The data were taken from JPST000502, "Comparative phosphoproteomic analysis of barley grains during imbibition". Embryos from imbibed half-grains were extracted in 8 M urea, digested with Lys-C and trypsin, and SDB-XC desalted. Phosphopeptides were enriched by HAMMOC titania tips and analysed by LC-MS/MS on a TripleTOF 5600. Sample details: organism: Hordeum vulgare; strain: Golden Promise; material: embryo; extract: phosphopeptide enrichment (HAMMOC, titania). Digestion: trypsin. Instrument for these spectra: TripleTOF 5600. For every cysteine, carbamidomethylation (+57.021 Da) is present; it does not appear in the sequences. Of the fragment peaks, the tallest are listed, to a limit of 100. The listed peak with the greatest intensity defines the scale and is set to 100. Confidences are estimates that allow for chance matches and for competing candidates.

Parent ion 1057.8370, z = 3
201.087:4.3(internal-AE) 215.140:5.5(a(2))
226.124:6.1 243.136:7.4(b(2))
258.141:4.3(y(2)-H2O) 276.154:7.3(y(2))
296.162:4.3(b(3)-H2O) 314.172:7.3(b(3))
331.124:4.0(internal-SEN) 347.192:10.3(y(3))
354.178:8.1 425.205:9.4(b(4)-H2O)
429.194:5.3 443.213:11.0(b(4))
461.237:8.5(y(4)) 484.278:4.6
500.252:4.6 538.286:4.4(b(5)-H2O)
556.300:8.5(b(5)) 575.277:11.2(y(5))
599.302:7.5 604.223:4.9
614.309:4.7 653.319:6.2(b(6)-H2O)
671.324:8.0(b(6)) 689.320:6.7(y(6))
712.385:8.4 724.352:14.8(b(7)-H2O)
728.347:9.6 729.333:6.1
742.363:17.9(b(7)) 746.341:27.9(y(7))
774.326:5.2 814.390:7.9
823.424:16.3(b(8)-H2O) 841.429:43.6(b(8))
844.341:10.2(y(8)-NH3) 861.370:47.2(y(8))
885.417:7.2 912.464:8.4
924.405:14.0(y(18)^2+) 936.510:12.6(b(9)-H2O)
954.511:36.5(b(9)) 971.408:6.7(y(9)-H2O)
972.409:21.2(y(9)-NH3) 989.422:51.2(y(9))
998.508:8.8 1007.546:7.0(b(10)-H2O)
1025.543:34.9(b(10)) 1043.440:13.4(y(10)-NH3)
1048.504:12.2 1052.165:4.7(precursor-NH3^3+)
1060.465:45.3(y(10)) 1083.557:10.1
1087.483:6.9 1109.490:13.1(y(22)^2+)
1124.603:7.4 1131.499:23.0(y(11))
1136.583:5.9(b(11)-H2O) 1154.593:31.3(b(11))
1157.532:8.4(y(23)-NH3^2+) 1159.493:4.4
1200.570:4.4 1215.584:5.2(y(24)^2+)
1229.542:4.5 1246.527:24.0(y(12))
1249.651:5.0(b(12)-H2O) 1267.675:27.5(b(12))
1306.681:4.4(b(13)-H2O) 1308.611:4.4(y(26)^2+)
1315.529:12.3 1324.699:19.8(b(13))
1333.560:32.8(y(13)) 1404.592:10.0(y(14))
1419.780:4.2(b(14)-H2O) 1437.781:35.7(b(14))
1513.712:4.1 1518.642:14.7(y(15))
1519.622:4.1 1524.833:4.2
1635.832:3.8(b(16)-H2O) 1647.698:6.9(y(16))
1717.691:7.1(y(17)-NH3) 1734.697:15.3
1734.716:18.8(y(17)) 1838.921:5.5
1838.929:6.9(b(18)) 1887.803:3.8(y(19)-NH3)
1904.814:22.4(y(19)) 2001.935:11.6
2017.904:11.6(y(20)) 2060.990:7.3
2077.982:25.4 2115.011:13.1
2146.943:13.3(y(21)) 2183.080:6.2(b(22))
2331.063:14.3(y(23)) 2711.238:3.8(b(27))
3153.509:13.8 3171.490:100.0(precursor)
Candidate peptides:
1) ELAELDAVLAELGISENASDAAQDGNNNAEK, probability 0.99
PTMs: none; Formula: C130H211N37O55; Calculated monoisotopic mass: 3170.4851 Da; Precursor mass error: +1.3 ppm; Residues whose order the peaks leave open: E1-L2, E30-K31